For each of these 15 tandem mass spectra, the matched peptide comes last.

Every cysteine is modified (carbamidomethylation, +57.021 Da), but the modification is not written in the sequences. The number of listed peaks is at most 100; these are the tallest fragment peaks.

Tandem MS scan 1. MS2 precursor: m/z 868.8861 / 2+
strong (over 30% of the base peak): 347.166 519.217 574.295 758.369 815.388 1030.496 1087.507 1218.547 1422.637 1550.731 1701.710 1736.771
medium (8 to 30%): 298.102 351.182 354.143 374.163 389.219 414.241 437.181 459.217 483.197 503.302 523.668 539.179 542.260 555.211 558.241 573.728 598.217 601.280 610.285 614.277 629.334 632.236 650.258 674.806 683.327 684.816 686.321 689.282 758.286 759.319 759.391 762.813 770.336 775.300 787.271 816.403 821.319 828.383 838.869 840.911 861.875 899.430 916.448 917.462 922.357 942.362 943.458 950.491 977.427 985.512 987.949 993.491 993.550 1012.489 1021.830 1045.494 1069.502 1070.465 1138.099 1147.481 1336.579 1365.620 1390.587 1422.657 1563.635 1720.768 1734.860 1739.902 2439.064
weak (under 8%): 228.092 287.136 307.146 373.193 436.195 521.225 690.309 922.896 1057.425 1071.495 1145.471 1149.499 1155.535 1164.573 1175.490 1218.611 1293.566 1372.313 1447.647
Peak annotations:
347.166	y3
574.295	y6
758.369	y8
815.388	y9
916.448	y10
1030.496	y11
1087.507	y12
1218.547	y13
1365.620	y14
683.327	y14++
1422.637	y15
1550.731	y16
519.217	b5
650.258	b6
821.319	b8
922.357	b9
1390.587	b15
1447.647	b16
899.430	y10-NH3
1012.489	y11-H2O
1069.502	y12-H2O
1070.465	y12-NH3
674.806	y14-NH3++
298.102	b3-NH3
354.143	b4-H2O
689.282	b7-H2O
1145.471	b12-H2O
287.136	a3
ID: GEQGFMGNTGPSGAVGDR
ID confidence: 99%
Theoretical neutral mass: 1735.7584 Da; Precursor error: -0.4 ppm; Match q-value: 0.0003; Observed mass: 1735.758 Da

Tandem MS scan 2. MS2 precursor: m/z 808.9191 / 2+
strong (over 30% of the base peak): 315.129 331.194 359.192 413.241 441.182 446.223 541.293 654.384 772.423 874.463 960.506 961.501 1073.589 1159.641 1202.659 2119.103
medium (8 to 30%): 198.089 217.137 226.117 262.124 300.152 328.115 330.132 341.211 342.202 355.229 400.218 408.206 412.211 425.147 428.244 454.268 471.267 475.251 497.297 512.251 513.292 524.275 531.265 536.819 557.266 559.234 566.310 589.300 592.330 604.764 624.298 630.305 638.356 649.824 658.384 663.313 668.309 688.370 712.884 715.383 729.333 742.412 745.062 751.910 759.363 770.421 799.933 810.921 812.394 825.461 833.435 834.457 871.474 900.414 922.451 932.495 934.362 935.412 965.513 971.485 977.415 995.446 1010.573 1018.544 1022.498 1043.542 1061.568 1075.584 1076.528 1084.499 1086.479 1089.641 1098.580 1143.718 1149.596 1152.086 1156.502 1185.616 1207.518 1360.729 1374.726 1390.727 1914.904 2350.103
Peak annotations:
359.192	y3
833.435	y7
932.495	y8
1159.641	y10
1374.726	y12
751.910	y13++
557.266	b5
454.268	y4-H2O
1043.542	y9-NH3
668.309	b6-NH3
ID: NQSQVQVDFVLPDK
ID confidence: 90%
Theoretical neutral mass: 1615.8206 Da; Precursor error: +1.9 ppm; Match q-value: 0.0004; Observed mass: 1615.824 Da

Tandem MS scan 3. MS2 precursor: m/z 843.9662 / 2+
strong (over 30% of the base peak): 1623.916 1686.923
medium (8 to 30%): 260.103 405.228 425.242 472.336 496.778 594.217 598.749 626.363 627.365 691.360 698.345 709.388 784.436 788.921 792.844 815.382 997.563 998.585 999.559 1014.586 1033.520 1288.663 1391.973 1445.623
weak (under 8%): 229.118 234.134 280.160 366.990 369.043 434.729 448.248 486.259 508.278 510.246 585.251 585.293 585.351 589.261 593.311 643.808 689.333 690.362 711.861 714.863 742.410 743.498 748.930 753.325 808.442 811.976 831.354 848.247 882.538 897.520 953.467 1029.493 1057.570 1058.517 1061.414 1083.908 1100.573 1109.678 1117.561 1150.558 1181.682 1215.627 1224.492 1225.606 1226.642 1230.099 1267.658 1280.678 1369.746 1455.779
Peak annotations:
593.311	y4
690.362	y5
1288.663	y10
808.442	y13++
882.538	b8
997.563	b9
626.363	y5-CH4SO
1686.923	p
ID: ATILDVLRDPWM(ox)LK
ID confidence: 90%
Theoretical neutral mass: 1685.9175 Da; Precursor error: +0.2 ppm; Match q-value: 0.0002; Observed mass: 1685.918 Da

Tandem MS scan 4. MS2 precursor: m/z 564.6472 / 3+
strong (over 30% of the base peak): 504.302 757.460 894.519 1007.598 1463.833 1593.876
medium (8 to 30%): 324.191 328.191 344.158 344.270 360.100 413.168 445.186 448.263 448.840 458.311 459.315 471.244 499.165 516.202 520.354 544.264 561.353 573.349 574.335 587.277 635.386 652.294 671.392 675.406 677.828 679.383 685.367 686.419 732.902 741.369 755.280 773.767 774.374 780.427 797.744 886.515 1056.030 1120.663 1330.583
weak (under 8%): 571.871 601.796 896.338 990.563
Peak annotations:
458.311	y4
686.419	y6
757.460	y7
894.519	y8
1007.598	y9
504.302	y9++
1120.663	y10
1463.833	y13
990.563	y9-NH3
780.427	b7-H2O
ID: VEDDLLIHALDLAVR
ID confidence: 99%
Theoretical neutral mass: 1690.9254 Da; Precursor error: -3.3 ppm; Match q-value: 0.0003; Observed mass: 1690.920 Da

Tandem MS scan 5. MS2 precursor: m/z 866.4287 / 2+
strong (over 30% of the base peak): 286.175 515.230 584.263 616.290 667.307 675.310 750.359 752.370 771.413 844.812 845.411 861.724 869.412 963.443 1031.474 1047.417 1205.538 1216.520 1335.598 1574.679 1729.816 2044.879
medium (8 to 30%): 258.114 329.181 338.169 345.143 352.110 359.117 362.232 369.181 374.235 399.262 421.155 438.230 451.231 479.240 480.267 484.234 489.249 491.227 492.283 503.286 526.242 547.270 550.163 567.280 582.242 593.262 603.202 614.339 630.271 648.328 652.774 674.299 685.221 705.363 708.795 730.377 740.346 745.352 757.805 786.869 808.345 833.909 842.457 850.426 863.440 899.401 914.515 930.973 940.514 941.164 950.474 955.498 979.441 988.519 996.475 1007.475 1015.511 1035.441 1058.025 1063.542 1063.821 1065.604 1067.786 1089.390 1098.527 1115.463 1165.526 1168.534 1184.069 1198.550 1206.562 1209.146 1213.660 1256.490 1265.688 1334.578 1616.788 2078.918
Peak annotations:
616.290	y5
845.411	y8
1031.474	y9
1205.538	y11
667.307	y12++
286.175	b3
399.262	b4
614.339	b6
988.519	b9
750.359	y14-H2O++
ID: TLALQSSWTGAENPEK
ID confidence: 99%
Theoretical neutral mass: 1730.8475 Da; Precursor error: -2.7 ppm; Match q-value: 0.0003; Observed mass: 1730.843 Da

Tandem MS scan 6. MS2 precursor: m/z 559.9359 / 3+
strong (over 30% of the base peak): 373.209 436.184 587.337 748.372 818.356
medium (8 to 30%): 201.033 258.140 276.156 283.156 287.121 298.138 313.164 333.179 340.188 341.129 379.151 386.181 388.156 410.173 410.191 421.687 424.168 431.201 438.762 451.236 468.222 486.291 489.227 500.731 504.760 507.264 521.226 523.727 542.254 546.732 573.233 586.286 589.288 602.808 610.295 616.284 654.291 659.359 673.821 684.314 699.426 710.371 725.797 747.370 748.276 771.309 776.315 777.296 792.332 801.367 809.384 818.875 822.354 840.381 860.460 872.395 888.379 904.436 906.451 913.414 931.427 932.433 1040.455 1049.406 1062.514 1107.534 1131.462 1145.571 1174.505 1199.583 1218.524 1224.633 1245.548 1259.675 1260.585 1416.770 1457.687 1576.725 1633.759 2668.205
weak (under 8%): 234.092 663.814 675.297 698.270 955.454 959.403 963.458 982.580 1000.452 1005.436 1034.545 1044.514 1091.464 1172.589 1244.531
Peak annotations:
276.156	y2
747.370	y6
860.460	y7
818.356	b7
931.427	b8
523.727	b9++
258.140	y2-H2O
1457.687	y13-CH4SO
468.222	b4-NH3
913.414	b8-H2O
ID: RQAEAM(ox)DIDAEREK
ID confidence: 85%
Theoretical neutral mass: 1676.7788 Da; Precursor error: +4.2 ppm; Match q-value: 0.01; Observed mass: 1676.786 Da

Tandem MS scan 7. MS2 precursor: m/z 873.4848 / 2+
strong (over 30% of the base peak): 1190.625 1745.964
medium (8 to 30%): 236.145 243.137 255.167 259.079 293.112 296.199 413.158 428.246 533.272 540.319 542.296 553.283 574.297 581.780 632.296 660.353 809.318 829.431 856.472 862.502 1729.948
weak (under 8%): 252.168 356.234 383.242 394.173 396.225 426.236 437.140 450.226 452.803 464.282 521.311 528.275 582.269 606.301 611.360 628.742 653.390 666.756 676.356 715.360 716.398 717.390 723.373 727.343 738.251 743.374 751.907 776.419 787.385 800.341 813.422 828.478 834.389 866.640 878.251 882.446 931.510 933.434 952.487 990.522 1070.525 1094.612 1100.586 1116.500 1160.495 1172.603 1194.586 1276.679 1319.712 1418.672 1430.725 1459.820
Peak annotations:
464.282	y4
862.502	y8
1190.625	y11
428.246	b4
653.390	b6
813.422	b7
1172.603	y11-H2O
296.199	b3-H2O
533.272	b10-NH3++
ID: VTLNKPCAPTVTFGIK
ID confidence: 90%
Theoretical neutral mass: 1744.9546 Da; Precursor error: +0.3 ppm; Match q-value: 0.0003; Observed mass: 1744.955 Da

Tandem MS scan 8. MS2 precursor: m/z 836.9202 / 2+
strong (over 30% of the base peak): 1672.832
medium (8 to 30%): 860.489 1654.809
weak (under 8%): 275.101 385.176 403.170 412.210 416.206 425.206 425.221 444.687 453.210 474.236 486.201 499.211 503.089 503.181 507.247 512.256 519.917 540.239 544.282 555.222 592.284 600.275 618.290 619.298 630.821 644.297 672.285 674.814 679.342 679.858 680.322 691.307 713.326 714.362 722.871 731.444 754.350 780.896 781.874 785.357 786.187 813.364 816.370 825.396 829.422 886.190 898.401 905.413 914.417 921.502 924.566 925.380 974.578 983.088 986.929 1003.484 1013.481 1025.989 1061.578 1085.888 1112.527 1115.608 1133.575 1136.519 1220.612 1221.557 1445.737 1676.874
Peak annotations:
731.444	y7
860.489	y8
1220.612	y11
679.342	y12++
722.871	y13++
453.210	b4
540.239	b5
813.364	b7
1115.608	y10-H2O
714.362	y13-NH3++
1672.832	p
ID: LDSHSCLEVTAATLR
ID confidence: 90%
Theoretical neutral mass: 1671.8250 Da; Precursor error: +0.5 ppm; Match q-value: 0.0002; Observed mass: 1671.826 Da

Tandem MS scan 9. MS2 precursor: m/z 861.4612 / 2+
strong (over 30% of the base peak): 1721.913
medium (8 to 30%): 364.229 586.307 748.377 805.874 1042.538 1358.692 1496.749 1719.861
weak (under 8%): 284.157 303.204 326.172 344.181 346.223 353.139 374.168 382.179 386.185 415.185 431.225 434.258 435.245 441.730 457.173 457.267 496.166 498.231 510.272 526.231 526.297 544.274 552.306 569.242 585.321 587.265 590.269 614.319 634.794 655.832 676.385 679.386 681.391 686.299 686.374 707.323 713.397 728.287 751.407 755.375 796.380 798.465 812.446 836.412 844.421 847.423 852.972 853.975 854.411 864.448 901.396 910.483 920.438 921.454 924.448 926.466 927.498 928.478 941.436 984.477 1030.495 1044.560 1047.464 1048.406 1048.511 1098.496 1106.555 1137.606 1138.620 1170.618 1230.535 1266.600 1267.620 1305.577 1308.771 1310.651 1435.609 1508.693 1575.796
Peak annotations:
586.307	y4
798.465	y6
927.498	y7
1042.538	y8
1170.618	y9
1358.692	y11
748.377	y12++
364.229	b3
552.306	b5
924.448	b8
910.483	y7-NH3
346.223	b3-H2O
510.272	b9-H2O++
1721.913	p
ID: LLHGMKDEIVPWQR
ID confidence: 99%
Theoretical neutral mass: 1720.9083 Da; Precursor error: -0.3 ppm; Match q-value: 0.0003; Observed mass: 1720.908 Da

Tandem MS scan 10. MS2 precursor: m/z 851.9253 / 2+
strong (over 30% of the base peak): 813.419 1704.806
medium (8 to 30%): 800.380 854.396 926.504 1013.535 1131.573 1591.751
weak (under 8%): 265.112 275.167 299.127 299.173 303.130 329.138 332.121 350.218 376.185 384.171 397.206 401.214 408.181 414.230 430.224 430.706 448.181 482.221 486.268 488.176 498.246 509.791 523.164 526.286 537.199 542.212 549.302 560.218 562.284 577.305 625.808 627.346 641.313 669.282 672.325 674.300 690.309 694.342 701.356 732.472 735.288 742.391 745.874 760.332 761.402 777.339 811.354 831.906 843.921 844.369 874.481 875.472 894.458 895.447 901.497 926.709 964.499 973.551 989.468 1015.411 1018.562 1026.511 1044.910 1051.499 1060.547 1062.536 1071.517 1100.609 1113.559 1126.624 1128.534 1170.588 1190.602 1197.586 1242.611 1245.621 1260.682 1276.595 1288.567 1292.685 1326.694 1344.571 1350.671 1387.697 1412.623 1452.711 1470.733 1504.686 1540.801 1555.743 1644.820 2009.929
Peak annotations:
813.419	y8
926.504	y9
1013.535	y10
1126.624	y11
1326.694	y13
448.181	b5
690.309	b7
777.339	b8
ID: ASMSAELSIPGLDNAAR
ID confidence: 90%
Theoretical neutral mass: 1701.8356 Da; Precursor error: +0.3 ppm; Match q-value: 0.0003; Observed mass: 1701.836 Da

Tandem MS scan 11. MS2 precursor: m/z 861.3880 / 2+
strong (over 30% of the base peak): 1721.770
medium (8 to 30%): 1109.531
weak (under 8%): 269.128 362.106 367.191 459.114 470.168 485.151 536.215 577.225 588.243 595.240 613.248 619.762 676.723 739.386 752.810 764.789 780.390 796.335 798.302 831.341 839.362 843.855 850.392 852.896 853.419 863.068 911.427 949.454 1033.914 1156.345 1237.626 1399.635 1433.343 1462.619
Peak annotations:
780.390	y6
911.427	y7
1109.531	y9
1237.626	y10
485.151	b4
613.248	b5
536.215	b9++
595.240	b5-H2O
1721.770	p
ID: (pyro)-QEEDKPTMEEIAYR
ID confidence: 90%
Theoretical neutral mass: 1720.7614 Da; Precursor error: +0.0 ppm; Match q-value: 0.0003; Observed mass: 1720.761 Da

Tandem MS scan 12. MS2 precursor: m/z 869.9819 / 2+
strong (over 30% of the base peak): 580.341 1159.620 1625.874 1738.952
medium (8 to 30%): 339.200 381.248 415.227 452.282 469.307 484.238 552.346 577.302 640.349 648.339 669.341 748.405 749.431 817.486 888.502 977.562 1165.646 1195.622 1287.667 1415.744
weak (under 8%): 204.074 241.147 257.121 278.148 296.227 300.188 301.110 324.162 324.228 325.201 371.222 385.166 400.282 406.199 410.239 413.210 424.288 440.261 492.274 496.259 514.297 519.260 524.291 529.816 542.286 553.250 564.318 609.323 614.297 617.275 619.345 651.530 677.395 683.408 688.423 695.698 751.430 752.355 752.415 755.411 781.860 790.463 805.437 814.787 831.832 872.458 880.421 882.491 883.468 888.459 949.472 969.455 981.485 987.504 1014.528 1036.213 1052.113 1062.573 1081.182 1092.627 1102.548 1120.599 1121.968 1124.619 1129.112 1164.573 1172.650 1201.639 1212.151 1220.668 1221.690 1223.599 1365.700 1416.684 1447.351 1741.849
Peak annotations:
278.148	y2
577.302	y5
648.339	y6
949.472	y9
1062.573	y10
1159.620	y11
1287.667	y12
1415.744	y14
1625.874	y16
324.228	b3
381.248	b4
452.282	b5
580.341	b6
677.395	b7
424.288	a5
552.346	a6
1738.952	p
339.200	int(QPL)
410.239	int(AQPL)
ID: LPIGAQPLAMVAGLEMK
ID confidence: 99%
Theoretical neutral mass: 1737.9521 Da; Precursor error: -1.7 ppm; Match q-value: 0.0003; Observed mass: 1737.949 Da

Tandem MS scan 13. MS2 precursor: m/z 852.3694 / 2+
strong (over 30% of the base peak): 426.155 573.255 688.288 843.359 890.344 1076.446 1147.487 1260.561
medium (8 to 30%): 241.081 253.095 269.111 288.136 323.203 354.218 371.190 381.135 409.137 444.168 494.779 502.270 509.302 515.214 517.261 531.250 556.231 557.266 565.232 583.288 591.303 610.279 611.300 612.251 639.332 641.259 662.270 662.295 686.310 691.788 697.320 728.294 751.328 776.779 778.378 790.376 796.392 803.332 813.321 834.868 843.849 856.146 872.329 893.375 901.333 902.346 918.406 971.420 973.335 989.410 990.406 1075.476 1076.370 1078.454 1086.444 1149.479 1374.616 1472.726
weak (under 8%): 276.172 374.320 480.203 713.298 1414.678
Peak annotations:
573.255	y4
688.288	y5
890.344	y7
989.410	y8
1076.446	y9
1147.487	y10
1260.561	y11
444.168	b4
557.266	b5
556.231	y4-NH3
872.329	y7-H2O
565.232	y10-H2O++
686.310	y12-H2O++
426.155	b4-H2O
610.279	b6-H2O
697.320	b7-H2O
796.392	b8-H2O
843.359	p-H2O++
843.849	p-NH3++
253.095	int(DH)
ID: EGQELASVSDDHTCR
ID confidence: 99%
Theoretical neutral mass: 1702.7217 Da; Precursor error: +1.5 ppm; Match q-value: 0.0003; Observed mass: 1702.724 Da

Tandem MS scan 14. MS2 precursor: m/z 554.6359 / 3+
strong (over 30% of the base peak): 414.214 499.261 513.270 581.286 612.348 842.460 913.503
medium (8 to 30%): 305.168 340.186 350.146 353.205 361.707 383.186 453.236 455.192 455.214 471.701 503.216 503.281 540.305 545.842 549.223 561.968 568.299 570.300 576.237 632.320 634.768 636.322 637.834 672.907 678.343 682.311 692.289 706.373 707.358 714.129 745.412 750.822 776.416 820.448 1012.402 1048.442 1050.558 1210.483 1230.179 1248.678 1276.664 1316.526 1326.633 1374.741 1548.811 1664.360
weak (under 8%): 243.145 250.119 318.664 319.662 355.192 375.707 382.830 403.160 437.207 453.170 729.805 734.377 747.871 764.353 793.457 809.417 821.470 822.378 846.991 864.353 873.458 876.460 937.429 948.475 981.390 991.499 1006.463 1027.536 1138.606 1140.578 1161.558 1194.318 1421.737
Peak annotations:
503.281	y4
632.320	y5
745.412	y6
842.460	y7
913.503	y8
1050.558	y9
1248.678	y11
706.373	y12++
1548.811	y13
414.214	b3
612.348	b5
820.448	b7
637.834	b11++
340.186	int(PLE)
455.214	int(PLED)
568.299	int(PLEDI)
ID: IHYVVHAPLEDIQK
ID confidence: 99%
Theoretical neutral mass: 1660.8937 Da; Precursor error: -4.7 ppm; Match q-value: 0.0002; Observed mass: 1660.886 Da

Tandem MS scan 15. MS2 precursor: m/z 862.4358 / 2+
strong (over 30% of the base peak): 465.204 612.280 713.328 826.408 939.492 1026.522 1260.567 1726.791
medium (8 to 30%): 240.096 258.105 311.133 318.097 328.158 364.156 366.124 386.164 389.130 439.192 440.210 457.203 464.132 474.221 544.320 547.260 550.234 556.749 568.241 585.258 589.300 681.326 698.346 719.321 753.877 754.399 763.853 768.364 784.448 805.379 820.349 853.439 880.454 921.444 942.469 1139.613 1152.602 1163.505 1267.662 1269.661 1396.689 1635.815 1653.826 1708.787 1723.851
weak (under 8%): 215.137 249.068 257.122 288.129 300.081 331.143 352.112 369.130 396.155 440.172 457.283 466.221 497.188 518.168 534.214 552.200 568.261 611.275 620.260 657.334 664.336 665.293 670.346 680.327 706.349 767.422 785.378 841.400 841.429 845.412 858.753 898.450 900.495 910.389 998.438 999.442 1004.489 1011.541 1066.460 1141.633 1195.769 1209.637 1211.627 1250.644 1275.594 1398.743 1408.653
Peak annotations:
364.156	y3
465.204	y4
612.280	y5
713.328	y6
826.408	y7
939.492	y8
1026.522	y9
1139.613	y10
1267.662	y11
1396.689	y12
328.158	b3
457.203	b4
585.258	b5
698.346	b6
785.378	b7
898.450	b8
1011.541	b9
1250.644	y11-NH3
753.877	y13-H2O++
1635.815	y14-NH3
311.133	b3-NH3
439.192	b4-H2O
440.172	b4-NH3
568.241	b5-NH3
680.327	b6-H2O
681.326	b6-NH3
768.364	b7-NH3
880.454	b8-H2O
670.346	a6
853.439	p-H2O++
1723.851	p
215.137	int(IT)
240.096	int(QE-H2O)
257.122	int(QQ)
258.105	int(QE)
386.164	int(QQE)
ID: AQQEQLSLITFTGCK
ID confidence: 99%
Theoretical neutral mass: 1722.8611 Da; Precursor error: -2.3 ppm; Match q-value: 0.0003; Observed mass: 1722.857 Da

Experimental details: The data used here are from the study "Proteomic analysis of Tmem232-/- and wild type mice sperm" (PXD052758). The sample was taken from Mus musculus. The study asks how loss of the transmembrane protein TMEM232 causes immotile, malformed sperm and male infertility in mice. Sperm from caudal epididymides of three Tmem232 knockout and three wild-type adult mice were compared by TMT-labelled quantitative proteomics. The proteins had been digested by trypsin. Run on timsTOF Pro. These are deconvoluted peaks, so an ion of higher charge, the precursor included, can appear at its 1+ m/z.